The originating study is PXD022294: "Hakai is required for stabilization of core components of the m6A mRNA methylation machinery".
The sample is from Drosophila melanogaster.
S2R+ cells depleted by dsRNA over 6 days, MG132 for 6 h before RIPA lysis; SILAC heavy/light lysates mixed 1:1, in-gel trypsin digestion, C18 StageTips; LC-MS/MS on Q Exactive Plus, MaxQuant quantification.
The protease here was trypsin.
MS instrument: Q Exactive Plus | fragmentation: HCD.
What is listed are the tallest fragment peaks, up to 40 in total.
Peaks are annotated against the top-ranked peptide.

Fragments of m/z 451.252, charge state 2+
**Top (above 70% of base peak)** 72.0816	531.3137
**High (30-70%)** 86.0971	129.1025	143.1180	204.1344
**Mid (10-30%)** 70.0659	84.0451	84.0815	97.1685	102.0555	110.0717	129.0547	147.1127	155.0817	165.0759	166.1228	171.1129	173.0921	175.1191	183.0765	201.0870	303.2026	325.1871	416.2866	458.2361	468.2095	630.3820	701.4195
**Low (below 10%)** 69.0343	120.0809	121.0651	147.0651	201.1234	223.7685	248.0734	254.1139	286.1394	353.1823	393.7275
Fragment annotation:
y1 +K: 147.11
y2 +G: 204.13
y3 +V: 303.20
y4 +L: 416.29
y5 +D: 531.31
y6 +V: 630.38
y7 +A: 701.42
b2 +EA: 201.09
y1-H2O: 129.10
b2-H2O: 183.08
b3-H2O: 254.11
b4-H2O: 353.18
b5-H2O: 468.21
a1: 102.06
a2: 173.09
int AV-CO: 143.12
int AV: 171.11
int AVD: 286.14
V immonium: 72.08
E-H2O immonium: 84.05
K-NH3 immonium: 84.08
L/I immonium: 86.10
Candidate: EAAVDLVGK - firm, 99%
Calculated monoisotopic mass: 900.4916 Da
Explained intensity: 74%
Bond coverage: 7 of 8
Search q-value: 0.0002
Residues the ladder does not order: E1-A2